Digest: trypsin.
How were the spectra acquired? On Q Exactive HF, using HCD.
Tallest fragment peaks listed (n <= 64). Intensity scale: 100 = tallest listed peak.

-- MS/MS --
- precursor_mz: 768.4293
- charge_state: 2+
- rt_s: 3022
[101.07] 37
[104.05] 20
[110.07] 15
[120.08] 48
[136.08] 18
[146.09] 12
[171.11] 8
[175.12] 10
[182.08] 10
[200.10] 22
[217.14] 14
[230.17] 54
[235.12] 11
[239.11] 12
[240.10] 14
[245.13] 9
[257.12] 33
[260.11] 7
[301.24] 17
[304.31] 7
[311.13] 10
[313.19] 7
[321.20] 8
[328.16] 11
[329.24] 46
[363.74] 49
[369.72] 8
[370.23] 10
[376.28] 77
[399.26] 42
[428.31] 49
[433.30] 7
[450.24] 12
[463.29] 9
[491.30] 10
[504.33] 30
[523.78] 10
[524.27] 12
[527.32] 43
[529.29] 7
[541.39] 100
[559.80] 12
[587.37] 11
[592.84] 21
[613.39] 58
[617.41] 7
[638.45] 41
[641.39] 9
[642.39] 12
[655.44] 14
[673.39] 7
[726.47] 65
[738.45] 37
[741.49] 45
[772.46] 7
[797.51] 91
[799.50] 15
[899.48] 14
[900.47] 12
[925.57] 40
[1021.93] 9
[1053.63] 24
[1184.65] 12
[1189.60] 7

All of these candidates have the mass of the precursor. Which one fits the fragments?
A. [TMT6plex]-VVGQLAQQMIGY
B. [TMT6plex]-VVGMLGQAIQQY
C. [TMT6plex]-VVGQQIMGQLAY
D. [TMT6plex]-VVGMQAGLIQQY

A

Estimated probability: 99%
Matched peaks: b6 (797.51); b5 (726.47); b4 (613.39); whole tag (230.17); b2 (428.31); b1 (329.24); b7 (925.57); immonium Q (101.07); b8 (1053.63); immonium M (104.05); immonium Y (136.08); a1 (301.24); int(AQQ) (328.16); y1 (182.08); int(QLA) (313.19)